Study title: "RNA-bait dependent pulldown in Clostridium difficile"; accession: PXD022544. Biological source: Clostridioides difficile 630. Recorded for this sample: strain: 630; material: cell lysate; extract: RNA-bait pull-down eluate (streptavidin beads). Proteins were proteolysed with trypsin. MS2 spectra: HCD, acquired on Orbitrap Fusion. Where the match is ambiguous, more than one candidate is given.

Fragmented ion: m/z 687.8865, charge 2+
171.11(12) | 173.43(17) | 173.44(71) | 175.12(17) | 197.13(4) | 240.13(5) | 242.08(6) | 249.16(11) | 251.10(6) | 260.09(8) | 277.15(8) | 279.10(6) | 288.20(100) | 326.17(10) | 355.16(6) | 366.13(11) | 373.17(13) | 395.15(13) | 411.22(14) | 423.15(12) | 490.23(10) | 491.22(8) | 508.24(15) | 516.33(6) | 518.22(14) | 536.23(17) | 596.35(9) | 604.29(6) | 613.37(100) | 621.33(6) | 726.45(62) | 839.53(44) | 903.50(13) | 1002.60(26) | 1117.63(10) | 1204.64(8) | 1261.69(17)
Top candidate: IGSDYIIPLDIR
Match confidence: 99%
Molecular formula: C63H103N15O19; Calculated monoisotopic mass: 1373.7555 Da; Precursor error: +2.2 ppm; Matched intensity: 76%; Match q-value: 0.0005; Measured neutral mass: 1373.758 Da; Residues whose order the peaks leave open: P8-D10
Ions assigned: 613.37: y5+, 288.20: y2+, 726.45: y6+, 839.53: y7+, 1002.60: y8+, 1261.69: y11+, 536.23: b5+, 175.12: y1+, 508.24: a5+, 518.22: b5-H2O+, 373.17: b4+, 171.11: b2+, 423.15: internal GSDY, 249.16: internal YI-CO, 366.13: internal SDY, 1117.63: y9+, 326.17: internal PLD, 596.35: y5-NH3+, 260.09: internal GSD, 277.15: internal YI, 279.10: internal DY, 242.08: internal GSD-H2O, 355.16: b4-H2O+, 251.10: internal DY-CO, 240.13: b3-H2O+